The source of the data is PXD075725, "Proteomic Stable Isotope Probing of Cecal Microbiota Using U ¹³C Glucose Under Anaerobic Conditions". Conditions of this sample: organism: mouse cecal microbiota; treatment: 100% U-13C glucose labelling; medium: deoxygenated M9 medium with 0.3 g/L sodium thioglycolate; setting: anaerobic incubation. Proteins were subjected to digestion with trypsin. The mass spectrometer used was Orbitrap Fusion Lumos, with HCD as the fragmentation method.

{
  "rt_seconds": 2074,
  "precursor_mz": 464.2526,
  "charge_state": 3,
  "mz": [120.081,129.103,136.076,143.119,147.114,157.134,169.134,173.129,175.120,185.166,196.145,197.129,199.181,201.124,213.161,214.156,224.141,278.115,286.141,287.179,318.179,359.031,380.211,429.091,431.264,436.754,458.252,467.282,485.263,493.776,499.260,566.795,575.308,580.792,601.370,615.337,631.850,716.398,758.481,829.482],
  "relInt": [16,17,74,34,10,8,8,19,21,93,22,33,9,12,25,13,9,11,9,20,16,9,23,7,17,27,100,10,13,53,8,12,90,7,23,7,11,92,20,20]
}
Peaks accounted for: 136.076 (imm(Y)) | 175.120 (y_1) | 214.156 (a_2) | 224.141 (b_2-18) | 278.115 (internal YN) | 287.179 (y_4^2+) | 380.211 (y_6^2+) | 436.754 (y_7^2+) | 458.252 (parent-18^3+) | 485.263 (y_8-17^2+) | 493.776 (y_8^2+) | 566.795 (y_9-17^2+) | 575.308 (y_9^2+) | 631.850 (y_10^2+)
Candidates, best first:
- QLYNLADRLER | confident
Mods: none | Share of listed intensity explained: 46% | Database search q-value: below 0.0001 | Neutral mass: 1389.736 Da | Residues whose order the peaks leave open: A6-D7, R8-E10